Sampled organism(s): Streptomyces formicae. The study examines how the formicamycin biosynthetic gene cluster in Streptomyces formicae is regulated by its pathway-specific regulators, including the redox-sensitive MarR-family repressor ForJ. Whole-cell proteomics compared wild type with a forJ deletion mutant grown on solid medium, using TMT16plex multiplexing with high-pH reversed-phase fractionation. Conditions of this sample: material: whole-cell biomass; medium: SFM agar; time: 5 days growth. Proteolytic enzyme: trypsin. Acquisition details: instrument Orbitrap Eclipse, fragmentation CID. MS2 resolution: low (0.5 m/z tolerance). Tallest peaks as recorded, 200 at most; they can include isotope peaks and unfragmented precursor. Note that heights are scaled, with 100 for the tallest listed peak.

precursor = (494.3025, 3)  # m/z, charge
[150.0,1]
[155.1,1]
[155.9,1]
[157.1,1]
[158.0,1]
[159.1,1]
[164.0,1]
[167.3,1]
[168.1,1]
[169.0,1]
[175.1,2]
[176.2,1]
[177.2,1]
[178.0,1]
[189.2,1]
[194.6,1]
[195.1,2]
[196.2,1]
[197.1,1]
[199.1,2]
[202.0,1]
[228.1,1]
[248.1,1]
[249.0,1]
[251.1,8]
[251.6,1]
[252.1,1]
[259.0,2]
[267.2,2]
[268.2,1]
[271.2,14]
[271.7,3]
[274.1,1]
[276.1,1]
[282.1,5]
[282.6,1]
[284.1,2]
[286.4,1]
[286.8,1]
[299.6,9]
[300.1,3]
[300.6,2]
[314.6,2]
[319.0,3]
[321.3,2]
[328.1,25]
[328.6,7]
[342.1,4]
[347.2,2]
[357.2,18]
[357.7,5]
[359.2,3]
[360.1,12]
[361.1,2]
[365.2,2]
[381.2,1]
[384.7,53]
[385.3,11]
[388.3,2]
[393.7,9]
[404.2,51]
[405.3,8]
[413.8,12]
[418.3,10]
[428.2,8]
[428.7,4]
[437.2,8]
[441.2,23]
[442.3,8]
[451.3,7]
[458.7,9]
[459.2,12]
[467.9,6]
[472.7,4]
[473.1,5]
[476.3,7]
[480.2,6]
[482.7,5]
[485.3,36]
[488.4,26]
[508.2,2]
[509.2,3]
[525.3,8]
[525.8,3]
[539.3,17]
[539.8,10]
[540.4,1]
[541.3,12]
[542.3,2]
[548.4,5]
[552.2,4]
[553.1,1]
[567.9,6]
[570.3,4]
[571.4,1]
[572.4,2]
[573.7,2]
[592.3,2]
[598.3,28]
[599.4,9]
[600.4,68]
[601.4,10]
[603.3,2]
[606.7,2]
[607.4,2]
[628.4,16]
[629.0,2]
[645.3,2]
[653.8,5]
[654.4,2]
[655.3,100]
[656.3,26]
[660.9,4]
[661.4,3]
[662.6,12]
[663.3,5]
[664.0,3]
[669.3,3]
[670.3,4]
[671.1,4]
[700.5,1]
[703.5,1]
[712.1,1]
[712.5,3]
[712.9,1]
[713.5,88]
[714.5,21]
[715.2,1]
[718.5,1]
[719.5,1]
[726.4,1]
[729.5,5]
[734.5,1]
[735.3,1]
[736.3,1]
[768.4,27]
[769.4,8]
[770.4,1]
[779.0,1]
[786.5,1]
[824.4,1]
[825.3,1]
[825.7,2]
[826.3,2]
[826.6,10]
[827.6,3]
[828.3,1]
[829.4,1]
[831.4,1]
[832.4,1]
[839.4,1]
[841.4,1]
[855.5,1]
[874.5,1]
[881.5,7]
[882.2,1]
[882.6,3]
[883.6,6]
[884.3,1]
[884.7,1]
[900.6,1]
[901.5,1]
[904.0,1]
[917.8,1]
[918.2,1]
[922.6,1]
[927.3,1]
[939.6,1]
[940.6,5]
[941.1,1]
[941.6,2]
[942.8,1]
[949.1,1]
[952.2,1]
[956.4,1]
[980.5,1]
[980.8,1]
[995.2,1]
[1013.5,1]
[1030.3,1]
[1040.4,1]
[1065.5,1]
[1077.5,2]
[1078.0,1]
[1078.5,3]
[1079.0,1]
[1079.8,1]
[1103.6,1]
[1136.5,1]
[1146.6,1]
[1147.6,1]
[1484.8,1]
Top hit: (tmtpro)-VPVLIGGHGATR (prob. 99%)
PTMs: a TMTpro tag on the N-terminus
Monoisotopic mass: 1479.8846 Da
Intensity explained: 64%
Bond coverage: 9 of 11
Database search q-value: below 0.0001
Order taken from the database: P2-V3, H8-G9
Identified fragments: y1 175.1; y3 347.2; y5 541.3; y5^2+ 271.2; y6 598.3; y6^2+ 299.6; y7 655.3; y7^2+ 328.1; y8 768.4; y8^2+ 384.7; y9 881.5; y9^2+ 441.2; y11^3+ 360.1; b3 600.4; b4 713.5; b4^2+ 357.2; b5 826.6; b5^2+ 413.8; b6 883.6; b7 940.6; b9^2+ 567.9; b10^2+ 603.3; b11^2+ 653.8; a3 572.4; y4 or b1 404.2; y11^2+ or b8^2+ 539.3; precursor-18^3+ 488.4; y5 isotope 542.3; y6 isotope 599.4; b3 isotope 601.4; y7 isotope 656.3; b4 isotope 714.5; y8 isotope 769.4; b5 isotope 827.6